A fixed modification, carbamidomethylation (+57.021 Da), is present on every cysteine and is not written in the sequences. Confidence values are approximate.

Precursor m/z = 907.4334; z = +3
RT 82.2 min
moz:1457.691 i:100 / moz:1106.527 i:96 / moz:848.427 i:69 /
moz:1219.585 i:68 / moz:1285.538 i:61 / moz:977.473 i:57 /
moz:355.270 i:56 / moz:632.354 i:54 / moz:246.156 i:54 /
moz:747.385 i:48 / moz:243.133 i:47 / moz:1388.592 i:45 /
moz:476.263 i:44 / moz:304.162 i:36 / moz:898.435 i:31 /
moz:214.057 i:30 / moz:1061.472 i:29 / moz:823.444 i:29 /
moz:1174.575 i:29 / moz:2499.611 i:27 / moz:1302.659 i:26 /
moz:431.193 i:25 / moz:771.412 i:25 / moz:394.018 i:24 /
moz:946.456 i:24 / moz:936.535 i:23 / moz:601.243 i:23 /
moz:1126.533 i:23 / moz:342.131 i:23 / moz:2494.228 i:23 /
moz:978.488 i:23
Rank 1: IENQQGVNNFDEILEETDGVMVAR
ID confidence: 90%
Modified residues: none
Molecular formula: C114H182N32O43S
Theoretical neutral mass: 2719.2759 Da
Share of listed intensity explained: 48%
Backbone bonds with an ion: 10 of 23
Source protein: Pyruvate kinase (ASPBRDRAFT_29814, A0A1L9UMT3)
Position in protein: 255-278
Protein's organism: Aspergillus brasiliensis
Order not fixed by the main ion series: I1-E2, N3-E12, G19-V20, M21-V22, A23-R24
Annotated peaks: [(243.133, "b2"), (246.156, "y2"), (476.263, "y4"), (632.354, "y6"), (747.385, "y7"), (848.427, "y8"), (977.473, "y9"), (1106.527, "y10"), (1126.533, "b10-H2O"), (1219.585, "y11"), (1388.592, "b12")]

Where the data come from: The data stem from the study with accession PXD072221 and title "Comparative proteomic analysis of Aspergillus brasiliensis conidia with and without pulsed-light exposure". Sampled organism(s): Aspergillus brasiliensis CBS 101740. The protease here was trypsin. Source instrument: Q Exactive HF.